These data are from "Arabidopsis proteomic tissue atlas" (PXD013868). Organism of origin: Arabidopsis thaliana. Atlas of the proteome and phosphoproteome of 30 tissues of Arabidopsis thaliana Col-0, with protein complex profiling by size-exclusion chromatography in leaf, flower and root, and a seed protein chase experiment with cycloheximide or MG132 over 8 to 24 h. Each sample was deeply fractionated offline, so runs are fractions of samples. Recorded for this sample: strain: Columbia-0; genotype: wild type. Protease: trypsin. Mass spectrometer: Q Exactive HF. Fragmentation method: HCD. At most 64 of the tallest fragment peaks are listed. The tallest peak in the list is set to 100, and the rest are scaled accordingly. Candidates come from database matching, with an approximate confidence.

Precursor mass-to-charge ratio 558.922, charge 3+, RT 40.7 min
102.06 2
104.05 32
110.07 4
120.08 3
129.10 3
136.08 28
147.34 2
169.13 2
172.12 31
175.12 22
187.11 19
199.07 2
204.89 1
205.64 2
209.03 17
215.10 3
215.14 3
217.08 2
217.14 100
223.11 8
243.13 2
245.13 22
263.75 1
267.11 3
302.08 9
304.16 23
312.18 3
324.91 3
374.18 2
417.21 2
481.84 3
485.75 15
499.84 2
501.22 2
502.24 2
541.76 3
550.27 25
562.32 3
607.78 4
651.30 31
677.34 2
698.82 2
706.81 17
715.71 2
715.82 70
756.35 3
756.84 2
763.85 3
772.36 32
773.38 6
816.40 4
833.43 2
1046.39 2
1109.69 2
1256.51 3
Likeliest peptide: MLESDEHPFREER
Probability correct: 0.99
PTMs: none; Elemental formula: C70H107N21O25S; Theoretical neutral mass: 1673.7468 Da; Measured neutral mass: 1673.744 Da; Residues the ladder does not order: P8-E11
Identified fragments:
102.06 2 immonium E
104.05 32 immonium M
110.07 4 immonium H
120.08 3 immonium F
129.10 3 none
136.08 28 none
147.34 2 none
169.13 2 none
172.12 31 none
175.12 22 y_1
187.11 19 none
199.07 2 int(ES-H2O)
204.89 1 none
205.64 2 none
209.03 17 none
215.10 3 none
215.14 3 int(LE-CO)
217.08 2 int(ES)
217.14 100 a_2
223.11 8 none
243.13 2 int(LE)
245.13 22 b_2
263.75 1 none
267.11 3 int(EH)
302.08 9 none
304.16 23 y_2
312.18 3 none
324.91 3 none
374.18 2 b_3
417.21 2 y_6^2
481.84 3 none
485.75 15 y_7^2
499.84 2 none
501.22 2 none
502.24 2 none
541.76 3 y_8-NH3^2
550.27 25 y_8^2
562.32 3 none
607.78 4 y_9^2
651.30 31 y_10^2
677.34 2 none
698.82 2 none
706.81 17 y_11-H2O^2
715.71 2 none
715.82 70 y_11^2
756.35 3 none
756.84 2 none
763.85 3 y_12-NH3^2
772.36 32 y_12^2
773.38 6 none
816.40 4 y_6-NH3
833.43 2 y_6
1046.39 2 none
1109.69 2 none
1256.51 3 none